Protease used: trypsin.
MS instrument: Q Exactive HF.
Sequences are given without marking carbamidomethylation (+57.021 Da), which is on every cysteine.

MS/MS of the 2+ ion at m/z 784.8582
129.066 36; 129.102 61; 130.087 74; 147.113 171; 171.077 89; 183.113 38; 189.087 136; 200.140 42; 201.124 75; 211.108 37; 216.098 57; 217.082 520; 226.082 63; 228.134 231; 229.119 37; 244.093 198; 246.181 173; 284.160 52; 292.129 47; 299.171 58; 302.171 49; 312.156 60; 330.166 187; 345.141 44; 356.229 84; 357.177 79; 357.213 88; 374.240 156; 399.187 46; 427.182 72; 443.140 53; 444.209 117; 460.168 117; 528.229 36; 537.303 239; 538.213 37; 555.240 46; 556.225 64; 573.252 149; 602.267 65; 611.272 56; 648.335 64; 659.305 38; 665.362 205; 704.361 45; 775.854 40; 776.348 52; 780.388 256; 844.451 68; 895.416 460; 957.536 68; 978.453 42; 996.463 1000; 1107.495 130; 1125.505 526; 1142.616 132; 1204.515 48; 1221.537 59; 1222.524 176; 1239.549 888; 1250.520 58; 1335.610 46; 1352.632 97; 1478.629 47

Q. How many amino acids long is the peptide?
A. Residues: 13.

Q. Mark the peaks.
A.
m/z 147.113: y(1)
m/z 246.181: y(2)
m/z 374.240: y(3)
m/z 537.303: y(4)
m/z 665.362: y(5)
m/z 780.388: y(6)
m/z 895.416: y(7)
m/z 996.463: y(8)
m/z 1125.505: y(9)
m/z 1239.549: y(10)
m/z 1352.632: y(11)
m/z 217.082: b(2)
m/z 330.166: b(3)
m/z 444.209: b(4)
m/z 573.252: b(5)
m/z 129.102: y(1)-18
m/z 130.087: y(1)-17
m/z 356.229: y(3)-18
m/z 357.213: y(3)-17
m/z 648.335: y(5)-17
m/z 978.453: y(8)-18
m/z 1107.495: y(9)-18
m/z 1221.537: y(10)-18
m/z 1222.524: y(10)-17
m/z 611.272: y(10)-18^2+
m/z 1335.610: y(11)-17
m/z 312.156: b(3)-18
m/z 427.182: b(4)-17
m/z 555.240: b(5)-18
m/z 556.225: b(5)-17
m/z 189.087: a(2)
m/z 302.171: a(3)
m/z 775.854: precursor-18^2+
m/z 776.348: precursor-17^2+
m/z 201.124: internal DI-28
m/z 216.098: internal NE-28
m/z 226.082: internal NE-18
m/z 229.119: internal DI
m/z 244.093: internal NE
m/z 292.129: internal QY
m/z 345.141: internal NET
m/z 357.177: internal INE
m/z 460.168: internal NETD

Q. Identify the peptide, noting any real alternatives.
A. TDINETDDQYQVK - almost certain
Apparently also in the isolation window: INAQGQLEQQQLAK/2 at m/z 784.92, with b(2) 228.134, b(3) 299.171, y(7) 844.451, y(8) 957.536, y(10) 1142.616